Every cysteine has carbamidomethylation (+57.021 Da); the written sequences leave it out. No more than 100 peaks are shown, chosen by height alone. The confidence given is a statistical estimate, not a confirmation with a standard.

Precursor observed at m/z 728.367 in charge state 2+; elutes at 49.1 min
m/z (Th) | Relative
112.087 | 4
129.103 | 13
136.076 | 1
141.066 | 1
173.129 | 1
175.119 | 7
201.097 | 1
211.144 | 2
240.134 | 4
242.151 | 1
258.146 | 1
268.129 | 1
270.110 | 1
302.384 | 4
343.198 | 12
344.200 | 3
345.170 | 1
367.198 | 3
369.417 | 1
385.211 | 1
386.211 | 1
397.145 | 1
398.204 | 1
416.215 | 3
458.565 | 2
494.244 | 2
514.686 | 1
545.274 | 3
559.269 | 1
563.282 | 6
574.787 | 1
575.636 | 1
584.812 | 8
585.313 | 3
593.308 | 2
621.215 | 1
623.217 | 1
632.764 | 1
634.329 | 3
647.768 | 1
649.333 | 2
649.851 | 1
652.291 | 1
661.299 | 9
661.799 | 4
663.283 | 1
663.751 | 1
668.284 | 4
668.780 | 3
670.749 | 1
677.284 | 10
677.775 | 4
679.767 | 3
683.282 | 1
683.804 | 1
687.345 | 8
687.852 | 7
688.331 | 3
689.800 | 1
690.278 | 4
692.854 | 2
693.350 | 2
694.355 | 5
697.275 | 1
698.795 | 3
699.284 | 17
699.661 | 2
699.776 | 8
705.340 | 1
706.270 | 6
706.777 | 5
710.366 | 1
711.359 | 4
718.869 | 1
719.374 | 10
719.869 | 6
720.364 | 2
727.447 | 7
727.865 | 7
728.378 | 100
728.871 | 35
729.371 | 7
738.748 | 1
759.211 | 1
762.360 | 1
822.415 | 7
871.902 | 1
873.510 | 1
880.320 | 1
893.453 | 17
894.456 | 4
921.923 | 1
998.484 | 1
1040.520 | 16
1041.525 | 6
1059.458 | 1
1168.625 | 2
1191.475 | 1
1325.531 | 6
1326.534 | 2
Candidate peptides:
1) ASEKFAQTVMTSR (confidence 99%)
Modifications: none | Chemical formula: C61H102N18O21S | Neutral mass: 1454.719 Da
Fragment annotation: 175.119 y1, 494.244 y4, 593.308 y5, 694.355 y6, 822.415 y7, 893.453 y8, 1040.520 y9, 1168.625 y10, 584.812 y10(2+), 649.333 y11(2+), 692.854 y12(2+), 416.215 b4, 563.282 b5, 141.066 b2-H2O, 270.110 b3-H2O, 398.204 b4-H2O, 545.274 b5-H2O, 112.087 imm. R-NH3, 585.313 y10(2+) M+1, 693.350 y12(2+) M+1, 894.456 y8 M+1, 1041.525 y9 M+1

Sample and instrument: The biological source of the sample is Homo sapiens. Sample details: material: cultured breast cancer cells. The proteins had been digested by trypsin. Fragmentation method: HCD.